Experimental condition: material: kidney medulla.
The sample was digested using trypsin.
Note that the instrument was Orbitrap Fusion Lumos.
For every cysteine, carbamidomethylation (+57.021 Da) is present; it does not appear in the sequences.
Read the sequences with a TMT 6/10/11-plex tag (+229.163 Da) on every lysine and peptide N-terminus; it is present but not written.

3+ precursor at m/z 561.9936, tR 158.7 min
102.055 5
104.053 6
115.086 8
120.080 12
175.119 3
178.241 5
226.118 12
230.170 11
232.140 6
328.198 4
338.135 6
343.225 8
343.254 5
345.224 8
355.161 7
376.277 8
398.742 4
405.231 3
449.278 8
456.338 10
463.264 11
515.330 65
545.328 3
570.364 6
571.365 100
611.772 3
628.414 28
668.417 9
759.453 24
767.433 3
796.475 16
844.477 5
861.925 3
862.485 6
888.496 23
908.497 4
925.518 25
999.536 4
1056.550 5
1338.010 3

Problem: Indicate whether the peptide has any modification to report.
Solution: None to report.

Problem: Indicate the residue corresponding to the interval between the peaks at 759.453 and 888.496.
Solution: The residue mass of glutamate (E) is 129.043, which matches the gap of 129.043.

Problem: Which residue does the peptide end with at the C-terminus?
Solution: Arginine, R.

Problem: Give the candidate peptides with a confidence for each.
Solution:
#1 LLDPQEMLGLLGR | 99%

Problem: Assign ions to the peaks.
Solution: 571.37 [b3]; 515.33 [y5]; 628.41 [y6]; 925.52 [b6]; 759.45 [y7]; 888.50 [y8]; 796.48 [b5]; 226.12 [int PQ]; 230.17 [intact tag]; 456.34 [b2]; 668.42 [b4]; 345.22 [y3]; 355.16 [int PQE]; 232.14 [y2]; 104.05 [M immonium]; 343.25 [b1]; 1056.55 [b7]; 102.06 [E immonium]; 999.54 [y9-NH3]; 328.20 [y3-NH3]; 908.50 [b6-NH3]; 175.12 [y1]

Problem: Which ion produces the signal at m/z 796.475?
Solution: The ion at m/z 796.475 is b5, corresponding to the first 5 residues (LLDPQ), charge 1+.

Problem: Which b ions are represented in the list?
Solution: b1, b2, b3, b4, b5, b6 and b7.

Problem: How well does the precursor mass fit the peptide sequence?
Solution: Calculated m/z 561.9937 implies an error of -0.1 ppm.